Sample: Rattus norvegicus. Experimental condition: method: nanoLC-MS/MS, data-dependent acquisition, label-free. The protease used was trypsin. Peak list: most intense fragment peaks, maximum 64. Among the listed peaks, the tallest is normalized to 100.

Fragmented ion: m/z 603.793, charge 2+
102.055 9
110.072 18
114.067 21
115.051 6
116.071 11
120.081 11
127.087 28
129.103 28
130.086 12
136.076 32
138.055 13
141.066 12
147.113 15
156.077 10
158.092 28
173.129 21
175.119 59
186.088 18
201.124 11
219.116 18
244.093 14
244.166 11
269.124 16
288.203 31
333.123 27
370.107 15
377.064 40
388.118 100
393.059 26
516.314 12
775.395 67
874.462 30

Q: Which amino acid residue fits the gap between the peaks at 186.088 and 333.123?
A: Peak-to-peak difference 147.035; matches methionine (M) with oxidation, residue mass 147.035.

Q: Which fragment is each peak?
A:
| m/z | ion |
|---|---|
| 175.119 | y1 +R |
| 288.203 | y2 +L |
| 516.314 | y4 +VE |
| 775.395 | y7 +GSD |
| 874.462 | y8 +V |
| 186.088 | b2 +NA |
| 333.123 | b3 +M[+15.9949] |
| 269.124 | b3-CH4SO |
| 158.092 | a2 |
| 102.055 | imm(E) |

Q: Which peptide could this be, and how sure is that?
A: NAM[+15.9949]VGSDVELR (prob. 99%)

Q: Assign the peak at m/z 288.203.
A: What appears at m/z 288.203 is y2, namely the last 2 residues (LR), charge 1+.